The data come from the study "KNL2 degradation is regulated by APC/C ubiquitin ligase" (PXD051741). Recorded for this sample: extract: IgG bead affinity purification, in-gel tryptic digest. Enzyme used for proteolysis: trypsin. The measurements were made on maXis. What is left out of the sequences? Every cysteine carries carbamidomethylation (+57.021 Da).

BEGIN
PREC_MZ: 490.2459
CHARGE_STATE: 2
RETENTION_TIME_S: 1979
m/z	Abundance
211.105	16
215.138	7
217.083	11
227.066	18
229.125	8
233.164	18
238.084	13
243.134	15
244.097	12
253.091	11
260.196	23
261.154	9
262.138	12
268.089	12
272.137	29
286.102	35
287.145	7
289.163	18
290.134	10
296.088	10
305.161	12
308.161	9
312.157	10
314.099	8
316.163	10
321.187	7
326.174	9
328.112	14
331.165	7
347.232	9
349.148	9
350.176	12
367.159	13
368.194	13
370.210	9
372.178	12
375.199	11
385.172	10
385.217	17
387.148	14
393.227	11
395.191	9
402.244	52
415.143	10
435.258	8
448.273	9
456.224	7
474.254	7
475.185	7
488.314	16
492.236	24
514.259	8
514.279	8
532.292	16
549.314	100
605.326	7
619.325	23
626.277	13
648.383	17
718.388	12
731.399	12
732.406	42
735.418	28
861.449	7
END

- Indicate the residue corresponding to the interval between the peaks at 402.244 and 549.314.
  Difference 147.070, in line with phenylalanine (F) (residue mass 147.068).

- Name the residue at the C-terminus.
  R = arginine.

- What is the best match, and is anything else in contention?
  EDSVFLNR (99%)

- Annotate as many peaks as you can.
  a2 at 217.083 | b2-H2O at 227.066 | y2-NH3 at 272.137 | y2 at 289.163 | b3-H2O at 314.099 | y3-NH3 at 385.217 | y3 at 402.244 | y4-NH3 at 532.292 | y4 at 549.314 | y5 at 648.383 | y6-NH3 at 718.388 | y6 at 735.418

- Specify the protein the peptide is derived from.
  Nuclear pore complex protein NUP1 (NUP1, Q9CAF4), residues 259 to 266; number of other genes with the same peptide: 2.

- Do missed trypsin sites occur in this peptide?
  No missed cleavages.

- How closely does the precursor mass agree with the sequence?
  From the calculated m/z, 490.2458, an error of +0.2 ppm follows.